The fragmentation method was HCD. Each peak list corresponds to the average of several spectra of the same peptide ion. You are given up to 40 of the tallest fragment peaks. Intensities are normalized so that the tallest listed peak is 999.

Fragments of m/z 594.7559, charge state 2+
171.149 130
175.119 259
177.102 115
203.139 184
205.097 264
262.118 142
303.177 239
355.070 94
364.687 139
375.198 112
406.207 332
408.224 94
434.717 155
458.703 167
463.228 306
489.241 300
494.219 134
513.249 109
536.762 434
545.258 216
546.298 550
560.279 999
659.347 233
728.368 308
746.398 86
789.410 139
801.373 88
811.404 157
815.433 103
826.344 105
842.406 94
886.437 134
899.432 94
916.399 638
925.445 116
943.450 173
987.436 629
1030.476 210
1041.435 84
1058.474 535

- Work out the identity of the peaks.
  175.119 is y1 | 177.102 is a2 | 205.097 is b2 | 262.118 is b3 | 364.687 is y7-H3PO4²⁺ | 375.198 is y3 | 489.241 is y4 | 560.279 is y5 | 659.347 is y6 | 728.368 is y7-H3PO4 | 826.344 is y7 | 886.437 is y9-H3PO4 | 943.450 is y10-H3PO4 | 1041.435 is y10

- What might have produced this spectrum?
  #1 FGGTS[+79.9663]VANAER (high)

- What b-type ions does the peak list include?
  b2 and b3.

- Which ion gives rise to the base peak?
  m/z 560.279 is y5: the last 5 residues (ANAER), charge 1+.

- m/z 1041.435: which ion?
  The m/z 1041.435 peak is y10, meaning the last 10 residues (GGTSVANAER), charge 1+.

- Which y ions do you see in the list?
  y1, y3, y4, y5, y6, y7 and y10.